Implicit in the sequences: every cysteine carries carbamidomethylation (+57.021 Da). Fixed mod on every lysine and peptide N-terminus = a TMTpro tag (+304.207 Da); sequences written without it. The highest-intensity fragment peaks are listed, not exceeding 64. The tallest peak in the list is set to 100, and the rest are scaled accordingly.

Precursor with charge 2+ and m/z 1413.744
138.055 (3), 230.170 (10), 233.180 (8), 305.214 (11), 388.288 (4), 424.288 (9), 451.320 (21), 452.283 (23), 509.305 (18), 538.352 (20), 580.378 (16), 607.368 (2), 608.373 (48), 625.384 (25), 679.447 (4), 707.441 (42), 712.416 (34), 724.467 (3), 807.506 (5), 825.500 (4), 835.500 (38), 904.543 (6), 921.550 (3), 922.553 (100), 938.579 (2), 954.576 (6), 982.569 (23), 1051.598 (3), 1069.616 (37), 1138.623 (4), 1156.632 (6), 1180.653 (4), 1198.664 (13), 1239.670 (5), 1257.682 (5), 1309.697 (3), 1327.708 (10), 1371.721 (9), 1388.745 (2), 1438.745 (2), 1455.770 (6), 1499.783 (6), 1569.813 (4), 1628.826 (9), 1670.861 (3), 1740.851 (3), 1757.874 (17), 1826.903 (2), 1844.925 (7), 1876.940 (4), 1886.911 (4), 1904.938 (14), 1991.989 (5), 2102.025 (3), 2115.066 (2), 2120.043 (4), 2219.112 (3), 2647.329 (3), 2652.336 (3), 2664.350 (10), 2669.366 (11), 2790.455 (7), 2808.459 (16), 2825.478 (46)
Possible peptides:
* FGVVQFSSTNQEEFPLSSSK: 0.99
Mods: only the fixed ones
Elemental formula: C115[13C]14H198N26[15N]4O40
Theoretical neutral mass: 2825.4733 Da
Explained intensity: 78%
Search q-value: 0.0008
Neutral mass: 2825.473 Da
Residues whose order the peaks leave open: none
Peak assignments: 451.32 y1 +K | 538.35 y2 +S | 625.38 y3 +S | 712.42 y4 +S | 825.50 y5 +L | 922.55 y6 +P | 1198.66 y8 +EF | 1327.71 y9 +E | 1455.77 y10 +Q | 1569.81 y11 +N | 1670.86 y12 +T | 1844.93 y14 +SS | 1991.99 y15 +F | 2120.04 y16 +Q | 2219.11 y17 +V | 452.28 b1 +F | 509.31 b2 +G | 608.37 b3 +V | 707.44 b4 +V | 835.50 b5 +Q | 982.57 b6 +F | 1156.63 b8 +SS | 1257.68 b9 +T | 1371.72 b10 +N | 1499.78 b11 +Q | 1628.83 b12 +E | 1757.87 b13 +E | 1904.94 b14 +F | 2115.07 b16 +PL | 607.37 y3-H2O | 904.54 y6-H2O | 1180.65 y8-H2O | 1309.70 y9-H2O | 1438.75 y10-NH3 | 1826.90 y14-H2O | 2102.03 y16-H2O | 1051.60 b7-H2O | 1138.62 b8-H2O | 1239.67 b9-H2O | 1740.85 b13-NH3 | 1886.91 b14-H2O | 424.29 a1 | 580.38 a3 | 679.45 a4 | 807.51 a5 | 954.58 a6 | 1876.94 a14 | 305.21 intact tag

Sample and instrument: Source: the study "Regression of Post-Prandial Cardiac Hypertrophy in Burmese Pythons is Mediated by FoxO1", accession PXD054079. The sample originates from Python bivittatus. The sample: material: heart ventricle tissue; mixed: pooled feeding timepoints (TMT multiplex). Proteins were digested with trypsin. MS instrument: Q Exactive HF-X. Peaks come from MaxQuant's processed lists, in which most multiply charged fragments are given as 1+.